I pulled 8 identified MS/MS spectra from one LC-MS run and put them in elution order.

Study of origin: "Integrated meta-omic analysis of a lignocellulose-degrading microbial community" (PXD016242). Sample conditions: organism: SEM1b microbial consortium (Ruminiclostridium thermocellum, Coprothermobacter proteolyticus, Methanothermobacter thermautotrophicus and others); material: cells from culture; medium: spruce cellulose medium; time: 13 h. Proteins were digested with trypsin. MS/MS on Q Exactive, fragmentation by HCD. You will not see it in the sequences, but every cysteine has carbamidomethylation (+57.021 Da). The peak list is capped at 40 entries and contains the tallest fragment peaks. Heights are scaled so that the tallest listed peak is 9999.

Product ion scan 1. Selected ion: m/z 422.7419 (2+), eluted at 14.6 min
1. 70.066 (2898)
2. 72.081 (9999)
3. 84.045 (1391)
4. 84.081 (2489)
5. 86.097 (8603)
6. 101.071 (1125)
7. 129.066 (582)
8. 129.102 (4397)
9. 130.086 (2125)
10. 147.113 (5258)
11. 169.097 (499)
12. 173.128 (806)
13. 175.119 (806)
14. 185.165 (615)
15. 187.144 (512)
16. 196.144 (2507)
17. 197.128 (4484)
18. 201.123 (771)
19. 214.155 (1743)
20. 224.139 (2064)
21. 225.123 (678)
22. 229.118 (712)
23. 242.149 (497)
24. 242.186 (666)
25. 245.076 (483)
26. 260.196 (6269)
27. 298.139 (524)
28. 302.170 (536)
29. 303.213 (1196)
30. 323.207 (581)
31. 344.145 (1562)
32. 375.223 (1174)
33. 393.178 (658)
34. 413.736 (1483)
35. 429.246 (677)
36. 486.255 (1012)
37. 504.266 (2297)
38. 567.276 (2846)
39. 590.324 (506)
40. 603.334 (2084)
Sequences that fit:
  QLVEDLK: very high, 99%
Modifications: none | Chemical formula: C37H65N9O13 | Precursor error: -1.1 ppm | Organism: Acetivibrio thermocellus
Ion assignments:
mz,ion
72.081,immonium V
84.045,immonium E-H2O
84.081,immonium K-NH3
86.097,immonium L/I
101.071,a1
129.102,y1-H2O
130.086,y1-NH3
147.113,y1
201.123,int(VE-CO)
214.155,a2
224.139,b2-H2O
225.123,b2-NH3
229.118,int(VE)
242.149,b2
242.186,y2-H2O
245.076,int(ED)
260.196,y2
302.170,y5++
323.207,b3-H2O
344.145,int(VED)
375.223,y3
413.736,precursor-H2O++
486.255,y4-H2O
504.266,y4
567.276,b5-H2O
603.334,y5

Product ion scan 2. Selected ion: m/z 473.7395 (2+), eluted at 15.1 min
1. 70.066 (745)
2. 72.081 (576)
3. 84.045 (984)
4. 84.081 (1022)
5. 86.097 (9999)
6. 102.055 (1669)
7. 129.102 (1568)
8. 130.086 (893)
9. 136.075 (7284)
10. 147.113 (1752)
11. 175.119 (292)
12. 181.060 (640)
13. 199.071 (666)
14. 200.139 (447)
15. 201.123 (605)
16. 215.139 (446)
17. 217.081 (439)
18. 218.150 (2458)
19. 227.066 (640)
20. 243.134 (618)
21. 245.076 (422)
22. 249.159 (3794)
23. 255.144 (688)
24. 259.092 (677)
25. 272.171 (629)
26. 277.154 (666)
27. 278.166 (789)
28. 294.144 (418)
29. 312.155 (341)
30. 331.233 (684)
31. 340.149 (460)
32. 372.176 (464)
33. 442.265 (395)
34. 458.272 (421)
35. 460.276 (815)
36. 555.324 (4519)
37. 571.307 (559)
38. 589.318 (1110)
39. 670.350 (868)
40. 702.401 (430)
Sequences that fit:
  EDIEELAK: very high, 99%
Modifications: none | Chemical formula: C40H67N9O17 | Precursor error: -1.1 ppm | Organism: Tepidanaerobacter acetatoxydans
Ion assignments:
mz,ion
84.045,immonium E-H2O
84.081,immonium K-NH3
86.097,immonium L/I
102.055,a1
129.102,y1-H2O
130.086,y1-NH3
147.113,y1
200.139,y2-H2O
201.123,y2-NH3
215.139,int(IE-CO)
217.081,a2
218.150,y2
227.066,b2-H2O
243.134,int(IE)
245.076,b2
259.092,int(EE)
331.233,y3
340.149,b3-H2O
372.176,int(IEE)
442.265,y4-H2O
460.276,y4
571.307,y5-H2O
589.318,y5
702.401,y6

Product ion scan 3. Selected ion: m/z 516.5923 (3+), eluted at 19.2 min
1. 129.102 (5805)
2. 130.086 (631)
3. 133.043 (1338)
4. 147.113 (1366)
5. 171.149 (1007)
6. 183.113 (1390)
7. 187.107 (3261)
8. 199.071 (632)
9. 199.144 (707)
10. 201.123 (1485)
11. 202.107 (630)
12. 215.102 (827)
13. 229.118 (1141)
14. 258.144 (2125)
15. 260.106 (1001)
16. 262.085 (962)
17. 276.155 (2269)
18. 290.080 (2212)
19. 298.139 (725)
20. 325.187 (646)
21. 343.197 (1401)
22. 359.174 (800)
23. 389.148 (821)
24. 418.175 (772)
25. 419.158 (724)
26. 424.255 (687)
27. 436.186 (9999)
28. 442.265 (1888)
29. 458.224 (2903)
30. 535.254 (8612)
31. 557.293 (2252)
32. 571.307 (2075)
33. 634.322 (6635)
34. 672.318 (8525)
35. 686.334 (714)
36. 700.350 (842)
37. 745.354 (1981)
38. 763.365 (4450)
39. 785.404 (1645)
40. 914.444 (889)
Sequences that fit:
  DVKVDDIEVVCEK: very high, 99%
Modifications: only the fixed ones | Chemical formula: C65H110N16O25S | Precursor error: +0.1 ppm | Organism: Acetivibrio thermocellus
Ion assignments:
mz,ion
129.102,y1-H2O
130.086,y1-NH3
133.043,immonium C(cam)
147.113,y1
171.149,int(VV-CO)
187.107,a2
199.144,int(VV)
201.123,int(DI-CO)
215.102,b2
229.118,int(DI)
258.144,y2-H2O
260.106,int(VC)
262.085,int(CE-CO)
276.155,y2
290.080,int(CE)
325.187,b3-H2O
343.197,b3
359.174,int(VVC)
389.148,int(VCE)
418.175,y3-H2O
419.158,y3-NH3
424.255,b4-H2O
436.186,y3
442.265,b4
458.224,int(KVDD)
535.254,y4
557.293,b5
634.322,y5
672.318,b6
745.354,y6-H2O
763.365,y6
785.404,b7
914.444,b8

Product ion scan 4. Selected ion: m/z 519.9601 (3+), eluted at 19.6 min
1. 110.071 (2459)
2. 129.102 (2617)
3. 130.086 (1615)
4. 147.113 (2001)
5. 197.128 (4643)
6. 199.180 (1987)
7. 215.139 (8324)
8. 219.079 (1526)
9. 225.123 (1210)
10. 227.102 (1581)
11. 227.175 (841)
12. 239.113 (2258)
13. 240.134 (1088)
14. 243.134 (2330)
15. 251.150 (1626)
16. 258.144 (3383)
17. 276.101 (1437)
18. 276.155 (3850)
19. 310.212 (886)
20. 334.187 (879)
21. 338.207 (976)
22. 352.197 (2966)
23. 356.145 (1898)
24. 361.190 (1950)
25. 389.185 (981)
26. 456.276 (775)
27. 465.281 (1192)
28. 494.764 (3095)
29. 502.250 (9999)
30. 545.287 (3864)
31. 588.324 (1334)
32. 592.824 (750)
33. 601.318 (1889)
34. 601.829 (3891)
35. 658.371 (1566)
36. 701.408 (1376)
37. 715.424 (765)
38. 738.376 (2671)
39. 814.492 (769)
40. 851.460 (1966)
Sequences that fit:
  ELILTHLHVPEEK: very high, 99%
Modifications: none | Chemical formula: C71H116N18O21 | Precursor error: +1.4 ppm | Organism: Coprothermobacter proteolyticus
Ion assignments:
mz,ion
110.071,immonium H
129.102,y1-H2O
130.086,y1-NH3
147.113,y1
197.128,int(VP)
199.180,int(LI-CO)
215.139,a2
225.123,b2-H2O
227.102,int(PE)
227.175,int(LI)
239.113,int(TH)
243.134,b2
251.150,int(HL)
258.144,y2-H2O
276.155,y2
334.187,int(HVP)
338.207,b3-H2O
352.197,int(LTH)
356.145,int(PEE)
465.281,int(ILTH)
494.764,y8++
502.250,y4
545.287,y9++
592.824,y10-H2O++
601.318,y5
601.829,y10++
658.371,y11++
738.376,y6
851.460,y7

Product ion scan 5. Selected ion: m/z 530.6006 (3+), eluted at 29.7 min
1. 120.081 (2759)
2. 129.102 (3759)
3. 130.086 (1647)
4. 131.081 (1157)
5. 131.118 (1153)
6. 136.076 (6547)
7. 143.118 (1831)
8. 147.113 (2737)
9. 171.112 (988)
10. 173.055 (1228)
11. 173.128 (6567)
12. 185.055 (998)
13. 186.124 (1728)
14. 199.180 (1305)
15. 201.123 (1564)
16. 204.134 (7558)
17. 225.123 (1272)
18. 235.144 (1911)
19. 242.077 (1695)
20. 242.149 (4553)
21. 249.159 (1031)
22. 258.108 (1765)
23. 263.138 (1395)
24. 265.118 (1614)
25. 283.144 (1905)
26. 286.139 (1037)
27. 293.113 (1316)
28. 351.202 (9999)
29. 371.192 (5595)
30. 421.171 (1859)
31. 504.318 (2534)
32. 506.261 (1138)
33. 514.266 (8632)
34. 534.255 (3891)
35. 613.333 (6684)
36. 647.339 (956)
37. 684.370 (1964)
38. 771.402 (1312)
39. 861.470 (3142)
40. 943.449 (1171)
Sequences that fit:
  IQEYLGDSAVYFGK: very high, 99%
Modifications: none | Chemical formula: C74H108N16O23 | Precursor error: +1.7 ppm | Organism: Coprothermobacter proteolyticus
Ion assignments:
mz,ion
120.081,immonium F
129.102,y1-H2O
130.086,y1-NH3
136.076,immonium Y
143.118,int(LG-CO)
147.113,y1
171.112,int(LG)
173.055,int(GD)
186.124,y2-H2O
204.134,y2
225.123,b2-NH3
235.144,int(VY-CO)
242.149,b2
258.108,int(QE)
263.138,int(VY)
265.118,int(EY-CO)
286.139,int(LGD)
293.113,int(EY)
351.202,y3
371.192,b3
421.171,int(QEY)
506.261,a4
514.266,y4
534.255,b4
613.333,y5
647.339,b5
684.370,y6
771.402,y7
943.449,y9

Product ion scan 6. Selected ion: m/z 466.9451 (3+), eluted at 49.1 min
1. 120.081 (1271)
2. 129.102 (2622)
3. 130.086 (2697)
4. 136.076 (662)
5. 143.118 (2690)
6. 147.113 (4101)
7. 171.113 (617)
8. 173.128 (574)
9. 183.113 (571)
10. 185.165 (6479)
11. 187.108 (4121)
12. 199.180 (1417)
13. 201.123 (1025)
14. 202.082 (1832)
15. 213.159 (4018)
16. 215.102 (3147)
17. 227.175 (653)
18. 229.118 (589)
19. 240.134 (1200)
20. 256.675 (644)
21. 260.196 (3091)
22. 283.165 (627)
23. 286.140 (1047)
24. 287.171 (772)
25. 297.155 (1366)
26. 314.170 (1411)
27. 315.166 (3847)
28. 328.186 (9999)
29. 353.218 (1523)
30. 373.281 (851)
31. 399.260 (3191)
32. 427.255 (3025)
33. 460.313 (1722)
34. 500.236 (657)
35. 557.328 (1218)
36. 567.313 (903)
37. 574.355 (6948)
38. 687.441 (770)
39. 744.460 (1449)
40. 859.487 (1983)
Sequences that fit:
  IVDVIDGINSLIK: very high, 99%
Modifications: none | Chemical formula: C63H111N15O20 | Precursor error: +0.3 ppm | Organism: Acetivibrio thermocellus
Ion assignments:
mz,ion
129.102,y1-H2O
130.086,y1-NH3
143.118,int(GI-CO)
147.113,y1
171.113,int(GI)
173.128,int(SL-CO)
183.113,int(SL-H2O)
185.165,a2
187.108,int(VD-CO)
199.180,int(LI-CO)
201.123,int(SL)
202.082,int(NS)
213.159,b2
215.102,int(VD)
227.175,int(LI)
229.118,int(ID)
260.196,y2
286.140,int(IDG)
297.155,int(INS-H2O)
314.170,int(VDV)
315.166,int(INS)
328.186,b3
373.281,y3
399.260,a4
427.255,b4
460.313,y4
557.328,y5-NH3
574.355,y5
687.441,y6
744.460,y7
859.487,y8

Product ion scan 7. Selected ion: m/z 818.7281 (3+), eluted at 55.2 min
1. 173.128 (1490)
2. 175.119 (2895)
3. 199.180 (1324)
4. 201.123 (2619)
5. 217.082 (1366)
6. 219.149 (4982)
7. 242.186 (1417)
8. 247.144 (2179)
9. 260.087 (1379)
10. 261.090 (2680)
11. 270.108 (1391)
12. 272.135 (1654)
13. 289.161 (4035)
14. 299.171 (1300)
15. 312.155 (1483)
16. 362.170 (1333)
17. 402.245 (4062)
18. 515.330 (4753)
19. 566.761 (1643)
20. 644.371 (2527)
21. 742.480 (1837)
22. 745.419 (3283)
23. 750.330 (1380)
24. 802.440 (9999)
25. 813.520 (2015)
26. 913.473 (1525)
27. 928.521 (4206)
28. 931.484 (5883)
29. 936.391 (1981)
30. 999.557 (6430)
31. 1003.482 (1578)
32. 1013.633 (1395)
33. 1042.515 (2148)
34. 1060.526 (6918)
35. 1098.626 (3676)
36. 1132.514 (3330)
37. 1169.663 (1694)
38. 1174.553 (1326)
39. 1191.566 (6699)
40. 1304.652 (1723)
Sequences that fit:
  VFDTDTAADLTIMEEGTELINR: very high, 99%
Modifications: none | Chemical formula: C104H168N26O40S | Precursor error: -0.3 ppm | Organism: Acetivibrio thermocellus
Ion assignments:
mz,ion
175.119,y1
217.082,int(DT)
219.149,a2
247.144,b2
261.090,int(ME)
272.135,y2-NH3
289.161,y2
362.170,b3
402.245,y3
515.330,y4
644.371,y5
745.419,y6
750.330,b7
802.440,y7
913.473,y8-H2O
931.484,y8
936.391,b9
1042.515,y9-H2O
1060.526,y9
1132.514,b11-H2O
1191.566,y10
1304.652,y11

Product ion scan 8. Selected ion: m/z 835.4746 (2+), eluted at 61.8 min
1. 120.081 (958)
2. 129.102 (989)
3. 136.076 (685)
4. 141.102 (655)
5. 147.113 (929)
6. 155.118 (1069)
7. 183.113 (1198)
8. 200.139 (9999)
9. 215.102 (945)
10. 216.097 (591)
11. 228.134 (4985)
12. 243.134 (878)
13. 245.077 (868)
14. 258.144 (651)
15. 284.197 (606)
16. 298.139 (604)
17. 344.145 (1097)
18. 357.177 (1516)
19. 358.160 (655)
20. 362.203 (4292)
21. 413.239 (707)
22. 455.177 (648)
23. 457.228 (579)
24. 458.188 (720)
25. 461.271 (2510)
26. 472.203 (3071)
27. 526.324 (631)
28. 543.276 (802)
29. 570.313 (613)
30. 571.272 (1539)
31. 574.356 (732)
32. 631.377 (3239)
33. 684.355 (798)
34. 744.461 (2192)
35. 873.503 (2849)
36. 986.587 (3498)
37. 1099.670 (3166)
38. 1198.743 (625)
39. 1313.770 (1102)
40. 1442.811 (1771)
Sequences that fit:
  NIEDVLLELGLVSQK: very high, 99%
Modifications: none | Chemical formula: C74H128N18O25 | Precursor error: +2.9 ppm | Organism: Acetivibrio thermocellus
Ion assignments:
mz,ion
129.102,y1-H2O
147.113,y1
200.139,a2
215.102,int(DV)
216.097,int(SQ)
228.134,b2
243.134,int(IE)
245.077,int(ED)
258.144,y2-NH3
284.197,int(LGL)
344.145,int(EDV)
357.177,b3
358.160,int(IED)
362.203,y3
413.239,int(LELG)
455.177,b4-NH3
457.228,int(IEDV)
461.271,y4
472.203,b4
543.276,a5
571.272,b5
574.356,y5
631.377,y6
684.355,b6
744.461,y7
873.503,y8
986.587,y9
1099.670,y10
1198.743,y11
1313.770,y12
1442.811,y13